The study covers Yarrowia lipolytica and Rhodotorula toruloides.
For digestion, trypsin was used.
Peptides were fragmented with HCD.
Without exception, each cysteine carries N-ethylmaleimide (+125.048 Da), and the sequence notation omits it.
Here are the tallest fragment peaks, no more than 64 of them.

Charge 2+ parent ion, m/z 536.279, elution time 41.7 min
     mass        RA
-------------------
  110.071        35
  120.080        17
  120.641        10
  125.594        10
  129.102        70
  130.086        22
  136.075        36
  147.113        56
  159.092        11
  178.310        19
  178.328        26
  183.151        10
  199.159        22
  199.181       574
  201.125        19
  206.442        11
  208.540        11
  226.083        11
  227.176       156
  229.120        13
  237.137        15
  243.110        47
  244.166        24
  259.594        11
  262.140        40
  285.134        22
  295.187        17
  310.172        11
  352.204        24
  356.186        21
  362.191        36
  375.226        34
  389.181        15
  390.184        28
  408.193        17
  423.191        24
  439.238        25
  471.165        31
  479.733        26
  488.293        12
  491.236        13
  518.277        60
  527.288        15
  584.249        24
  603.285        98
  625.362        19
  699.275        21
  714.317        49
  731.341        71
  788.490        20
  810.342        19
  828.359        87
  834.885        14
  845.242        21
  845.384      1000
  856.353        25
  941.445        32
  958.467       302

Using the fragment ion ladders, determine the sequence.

With m/z 536.279 and charge 2+, the precursor has a neutral mass of 1070.543 Da.

y series, read from the C-terminus, starting from water plus a proton (19.018):
y1 147.113: +128.095 = K
y2 262.140: +115.027 = D
y3 375.226: +113.086 = L/I
y4 603.285: +228.059 = C(+125.05)
y5 731.341: +128.056 = Q
y6 845.384: +114.043 = N
y7 958.467: +113.083 = L/I
How far from the last y ion to MH+? 113.08 = L/I

The sequence assigned to this spectrum is IINQCLDK, and its computed mass is 1070.543 Da. Telling L from I takes more than these masses.

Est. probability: 99%
Assignments: 129.10: y1-H2O+ | 130.09: y1-NH3+ | 147.11: y1+ | 199.18: a2+ | 201.13: internal-LD-CO | 227.18: b2+ | 229.12: internal-LD | 243.11: internal-NQ | 262.14: y2+ | 375.23: y3+ | 423.19: y6++ | 471.17: internal-NQC | 479.73: y7++ | 584.25: internal-INQC | 603.29: y4+ | 714.32: y5-NH3+ | 731.34: y5+ | 828.36: y6-NH3+ | 845.38: y6+ | 941.45: y7-NH3+ | 958.47: y7+